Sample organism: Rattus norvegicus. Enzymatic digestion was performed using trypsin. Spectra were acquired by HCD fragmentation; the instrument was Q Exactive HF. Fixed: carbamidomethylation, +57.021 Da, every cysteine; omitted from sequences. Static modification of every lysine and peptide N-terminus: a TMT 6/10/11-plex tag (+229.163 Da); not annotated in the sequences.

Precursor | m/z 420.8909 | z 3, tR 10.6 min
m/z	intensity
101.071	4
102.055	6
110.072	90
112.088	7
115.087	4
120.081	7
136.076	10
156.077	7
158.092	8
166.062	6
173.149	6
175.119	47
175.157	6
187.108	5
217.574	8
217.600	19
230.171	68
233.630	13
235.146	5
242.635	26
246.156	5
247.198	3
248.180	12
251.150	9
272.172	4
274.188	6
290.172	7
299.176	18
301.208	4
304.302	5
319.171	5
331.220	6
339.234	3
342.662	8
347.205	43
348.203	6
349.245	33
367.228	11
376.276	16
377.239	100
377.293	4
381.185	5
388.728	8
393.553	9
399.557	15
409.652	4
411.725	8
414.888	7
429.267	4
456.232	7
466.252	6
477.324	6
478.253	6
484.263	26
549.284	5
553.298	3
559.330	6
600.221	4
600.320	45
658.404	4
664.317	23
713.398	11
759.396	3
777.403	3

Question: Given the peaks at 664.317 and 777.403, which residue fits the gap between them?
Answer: The two peaks differ by 113.086; this matches leucine or isoleucine (L/I), residue mass 113.084.

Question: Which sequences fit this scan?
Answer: TM[Oxidation]ADLHTAR
Chance of being right: 99%
Also possible: none

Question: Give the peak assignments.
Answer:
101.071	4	?
102.055	6	?
110.072	90	imm H
112.088	7	imm R-NH3
115.087	4	?
120.081	7	?
136.076	10	?
156.077	7	?
158.092	8	y1-NH3
166.062	6	?
173.149	6	?
175.119	47	y1
175.157	6	?
187.108	5	?
217.574	8	?
217.600	19	?
230.171	68	cleaved tag
233.630	13	y4-H2O^2
235.146	5	?
242.635	26	y4^2
246.156	5	y2
247.198	3	?
248.180	12	?
251.150	9	?
272.172	4	?
274.188	6	?
290.172	7	y5-H2O^2
299.176	18	y5^2
301.208	4	?
304.302	5	?
319.171	5	?
331.220	6	b1
339.234	3	?
342.662	8	?
347.205	43	y3
348.203	6	?
349.245	33	?
367.228	11	?
376.276	16	?
377.239	100	?
377.293	4	?
381.185	5	?
388.728	8	?
393.553	9	?
399.557	15	prec-CH4SO^3
409.652	4	?
411.725	8	?
414.888	7	prec-H2O^3
429.267	4	?
456.232	7	?
466.252	6	y4-H2O
477.324	6	?
478.253	6	b2
484.263	26	y4
549.284	5	?
553.298	3	?
559.330	6	?
600.221	4	?
600.320	45	b4-CH4SO
658.404	4	?
664.317	23	b4
713.398	11	?
759.396	3	b5-H2O
777.403	3	b5

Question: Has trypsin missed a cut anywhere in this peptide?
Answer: Missed sites: 0.

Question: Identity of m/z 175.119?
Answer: Ion y1 is the peak at m/z 175.119: the last residue (R), charge 1+.